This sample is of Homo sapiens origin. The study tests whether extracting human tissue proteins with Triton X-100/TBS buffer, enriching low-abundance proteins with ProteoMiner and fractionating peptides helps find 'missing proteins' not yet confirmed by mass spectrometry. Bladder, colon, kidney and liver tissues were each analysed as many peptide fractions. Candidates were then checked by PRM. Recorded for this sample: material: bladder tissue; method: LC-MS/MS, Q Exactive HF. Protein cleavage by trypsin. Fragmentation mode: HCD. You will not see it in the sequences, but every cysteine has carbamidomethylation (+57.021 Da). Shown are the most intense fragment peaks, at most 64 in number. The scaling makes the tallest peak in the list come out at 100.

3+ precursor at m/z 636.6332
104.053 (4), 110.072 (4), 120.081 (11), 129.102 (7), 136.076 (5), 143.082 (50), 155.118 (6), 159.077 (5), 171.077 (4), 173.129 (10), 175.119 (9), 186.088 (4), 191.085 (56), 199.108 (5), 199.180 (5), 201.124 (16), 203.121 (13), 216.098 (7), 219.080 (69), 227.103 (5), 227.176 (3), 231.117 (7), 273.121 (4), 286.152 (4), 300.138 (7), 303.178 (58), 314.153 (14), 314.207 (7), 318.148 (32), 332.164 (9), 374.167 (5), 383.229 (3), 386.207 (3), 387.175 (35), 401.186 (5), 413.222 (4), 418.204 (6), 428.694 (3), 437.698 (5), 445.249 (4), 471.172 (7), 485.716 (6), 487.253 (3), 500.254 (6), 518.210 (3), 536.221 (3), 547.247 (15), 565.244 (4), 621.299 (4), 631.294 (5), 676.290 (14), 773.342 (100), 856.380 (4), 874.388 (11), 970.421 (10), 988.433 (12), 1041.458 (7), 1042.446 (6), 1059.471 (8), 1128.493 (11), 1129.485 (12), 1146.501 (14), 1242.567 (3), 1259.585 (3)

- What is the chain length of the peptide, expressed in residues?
  The peptide is 17 residues long.

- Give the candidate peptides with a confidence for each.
  * SMVMSLLSANTPEEDQR [99%]

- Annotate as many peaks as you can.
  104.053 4 immonium M
110.072 4 unknown
120.081 11 unknown
129.102 7 unknown
136.076 5 unknown
143.082 50 unknown
155.118 6 unknown
159.077 5 internal-SA
171.077 4 unknown
173.129 10 internal-SL-CO
175.119 9 y1
186.088 4 internal-AN
191.085 56 a2
199.108 5 internal-TP
199.180 5 internal-LL-CO
201.124 16 internal-SL
203.121 13 internal-MV-CO
216.098 7 internal-NT
219.080 69 b2
227.103 5 internal-PE
227.176 3 internal-LL
231.117 7 internal-MV
273.121 4 internal-SAN
286.152 4 y2-NH3
300.138 7 b3-H2O
303.178 58 y2
314.153 14 internal-MSL-H2O
314.207 7 internal-SLL
318.148 32 b3
332.164 9 internal-MSL
374.167 5 internal-SANT
383.229 3 unknown
386.207 3 unknown
387.175 35 y6++
401.186 5 unknown
413.222 4 unknown
418.204 6 y3
428.694 3 y7-H2O++
437.698 5 y7++
445.249 4 internal-MSLL
471.172 7 internal-PEED
485.716 6 y8-H2O++
487.253 3 unknown
500.254 6 unknown
518.210 3 b5-H2O
536.221 3 b5
547.247 15 y4
565.244 4 y10-NH3++
621.299 4 unknown
631.294 5 b6-H2O
676.290 14 y5
773.342 100 y6
856.380 4 y7-H2O
874.388 11 y7
970.421 10 y8-H2O
988.433 12 y8
1041.458 7 y9-H2O
1042.446 6 y9-NH3
1059.471 8 y9
1128.493 11 y10-H2O
1129.485 12 y10-NH3
1146.501 14 y10
1242.567 3 y11-NH3
1259.585 3 y11

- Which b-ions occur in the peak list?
  b2, b3 and b5.